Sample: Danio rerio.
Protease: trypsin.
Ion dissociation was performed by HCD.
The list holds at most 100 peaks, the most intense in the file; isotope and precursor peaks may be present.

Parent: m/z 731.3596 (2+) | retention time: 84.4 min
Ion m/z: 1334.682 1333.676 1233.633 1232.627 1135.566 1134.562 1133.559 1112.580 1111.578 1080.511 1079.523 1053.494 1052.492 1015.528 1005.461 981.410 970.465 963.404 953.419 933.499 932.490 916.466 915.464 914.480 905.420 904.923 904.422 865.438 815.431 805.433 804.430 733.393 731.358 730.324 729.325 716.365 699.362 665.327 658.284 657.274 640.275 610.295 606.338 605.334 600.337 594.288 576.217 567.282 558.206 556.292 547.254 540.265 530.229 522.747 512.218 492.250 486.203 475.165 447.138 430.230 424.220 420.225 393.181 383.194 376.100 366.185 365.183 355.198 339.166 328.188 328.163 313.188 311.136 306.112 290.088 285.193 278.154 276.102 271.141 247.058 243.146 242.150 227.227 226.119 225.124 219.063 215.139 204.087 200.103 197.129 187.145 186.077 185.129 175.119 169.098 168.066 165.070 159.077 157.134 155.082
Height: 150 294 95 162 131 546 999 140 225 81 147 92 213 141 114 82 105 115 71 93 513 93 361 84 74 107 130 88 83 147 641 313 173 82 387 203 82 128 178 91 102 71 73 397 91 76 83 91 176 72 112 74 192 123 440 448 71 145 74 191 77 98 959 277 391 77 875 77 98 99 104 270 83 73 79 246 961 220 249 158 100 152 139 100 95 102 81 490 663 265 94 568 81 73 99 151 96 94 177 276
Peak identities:
159.077,int GT
197.129,a2
200.103,int QA
225.124,b2
242.150,int QL
276.102,int M(ox)Q
278.154,y2
306.112,int GTM(ox)
313.188,int AQL
328.163,int QAQ
328.188,int LVD
355.198,a4
365.183,b4-H2O
366.185,b4-H2O isotope
383.194,b4
393.181,y3
492.250,y4
512.218,b5-H2O
530.229,b5
540.265,y9++
594.288,b6-CH4SO
605.334,y5
606.338,y5 isotope
610.295,y11-H2O++
640.275,b6-H2O
658.284,b6
665.327,b7-CH4SO
699.362,prec-CH4SO++
716.365,y6-NH3
729.325,b7
730.324,b7 isotope
731.358,prec++
733.393,y6
804.430,y7
805.433,y7 isotope
914.480,y8-H2O
915.464,y8-NH3
916.466,y8-NH3 isotope
932.490,y8
933.499,y8 isotope
970.465,b9
1015.528,y9-CH4SO
1079.523,y9
Candidate: (pyro)-QIGTM(ox)QAQLVDMK - very high, 99%
Mods: cyclisation to pyroglutamate on the N-terminus and oxidation on M5 | Molecular formula: C61H104N16O21S2 | Theoretical neutral mass: 1460.7003 Da | Precursor mass error: +2.9 ppm | Explained intensity: 54% | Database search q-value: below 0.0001 | Protein match: Myosin-9 isoform X1 (myh9b, A0AC58J082) | Position in protein: 1361-1373 | Taxon: Danio rerio | Precursor neutral mass: 1460.705 Da | Order not fixed by the main ion series: Q1-I2, G3-T4, M12-K13